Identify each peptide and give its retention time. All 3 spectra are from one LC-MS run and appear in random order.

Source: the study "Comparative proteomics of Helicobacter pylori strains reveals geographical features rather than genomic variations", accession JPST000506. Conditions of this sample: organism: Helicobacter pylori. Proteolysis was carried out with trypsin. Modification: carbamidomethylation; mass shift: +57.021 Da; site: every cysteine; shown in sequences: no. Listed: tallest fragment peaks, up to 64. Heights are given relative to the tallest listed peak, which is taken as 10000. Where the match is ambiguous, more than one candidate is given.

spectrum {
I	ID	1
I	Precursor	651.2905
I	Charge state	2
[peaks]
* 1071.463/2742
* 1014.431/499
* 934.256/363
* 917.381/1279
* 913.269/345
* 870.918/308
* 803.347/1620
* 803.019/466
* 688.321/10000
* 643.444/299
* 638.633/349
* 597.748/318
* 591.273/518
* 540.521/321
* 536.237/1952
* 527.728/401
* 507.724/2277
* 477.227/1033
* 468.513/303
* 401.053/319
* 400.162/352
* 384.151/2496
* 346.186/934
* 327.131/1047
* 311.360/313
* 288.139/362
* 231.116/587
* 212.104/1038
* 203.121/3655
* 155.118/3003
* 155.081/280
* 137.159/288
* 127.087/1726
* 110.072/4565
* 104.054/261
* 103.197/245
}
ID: VMGPNDPNMNGR (confident)
Peak assignments:
688.32 y6
203.12 a2
1071.46 y10
384.15 GPND internal
507.72 y9++
536.24 y10++
127.09 GP-CO internal
803.35 y7
917.38 y8
327.13 PND internal
212.10 PN internal
477.23 y4
346.19 y3
231.12 b2
591.27 y5
1014.43 y9
527.73 y10-NH3++
288.14 b3
155.08 GP internal
104.05 Imm-M
Elution time: 4.8 minutes

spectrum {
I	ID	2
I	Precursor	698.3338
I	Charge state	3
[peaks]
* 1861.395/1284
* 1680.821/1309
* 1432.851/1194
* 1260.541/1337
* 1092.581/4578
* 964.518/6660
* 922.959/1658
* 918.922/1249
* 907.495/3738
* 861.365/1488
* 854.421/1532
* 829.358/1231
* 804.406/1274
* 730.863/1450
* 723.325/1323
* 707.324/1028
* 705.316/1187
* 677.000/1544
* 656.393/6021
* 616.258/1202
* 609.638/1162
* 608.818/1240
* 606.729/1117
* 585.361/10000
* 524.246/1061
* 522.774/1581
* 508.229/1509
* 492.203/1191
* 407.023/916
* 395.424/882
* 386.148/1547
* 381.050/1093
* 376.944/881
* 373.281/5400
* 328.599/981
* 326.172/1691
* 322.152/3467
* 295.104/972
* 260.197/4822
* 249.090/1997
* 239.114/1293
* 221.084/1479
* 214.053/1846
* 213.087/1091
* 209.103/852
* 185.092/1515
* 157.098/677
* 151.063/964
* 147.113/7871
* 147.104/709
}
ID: TM[+15.9949]HTFHTEGAGGGHAPDIIK (confident)
Peak assignments:
585.36 y5
147.11 y1
964.52 y10
656.39 y6
373.28 y3
260.20 y2
1092.58 y12
907.50 y9
322.15 b3-CH4SO
249.09 b2
326.17 PDI internal
922.96 y18++
386.15 b3
677.00 p-CH4SO+++
854.42 y17++
185.09 b2-CH4SO
239.11 HT internal
616.26 b5-H2O
492.20 b8-H2O++
213.09 PD internal
707.32 b6-CH4SO
209.10 HA internal
Elution time: 26.4 minutes

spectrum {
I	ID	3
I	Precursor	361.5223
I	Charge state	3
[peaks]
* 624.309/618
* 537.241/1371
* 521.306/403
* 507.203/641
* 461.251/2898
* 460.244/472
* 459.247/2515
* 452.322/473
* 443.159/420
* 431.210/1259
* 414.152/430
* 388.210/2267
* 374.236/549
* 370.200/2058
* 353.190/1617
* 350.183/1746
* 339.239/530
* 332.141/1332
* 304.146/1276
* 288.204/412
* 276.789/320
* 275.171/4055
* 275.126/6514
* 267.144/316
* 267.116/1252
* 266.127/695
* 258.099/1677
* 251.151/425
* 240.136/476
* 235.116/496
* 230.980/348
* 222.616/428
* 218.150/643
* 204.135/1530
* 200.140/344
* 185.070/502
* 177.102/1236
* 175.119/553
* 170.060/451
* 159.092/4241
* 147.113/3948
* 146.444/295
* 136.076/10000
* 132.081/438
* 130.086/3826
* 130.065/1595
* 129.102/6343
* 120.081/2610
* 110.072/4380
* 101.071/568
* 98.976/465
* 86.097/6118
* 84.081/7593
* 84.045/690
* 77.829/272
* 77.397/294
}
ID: HHLAYWGAK (confident)
Peak assignments:
136.08 Imm-Y
84.08 Imm-K-NH3
275.13 b2
129.10 y1-H2O
86.10 Imm-L/I
110.07 Imm-H
159.09 Imm-W
275.17 y3
147.11 y1
130.09 y1-NH3
461.25 y4
459.25 b4
388.21 b3
370.20 b3-H2O
304.15 y5-NH3++
218.15 y2
624.31 y5
222.62 y4-NH3++
251.15 HL internal
200.14 y2-H2O
Elution time: 10.3 minutes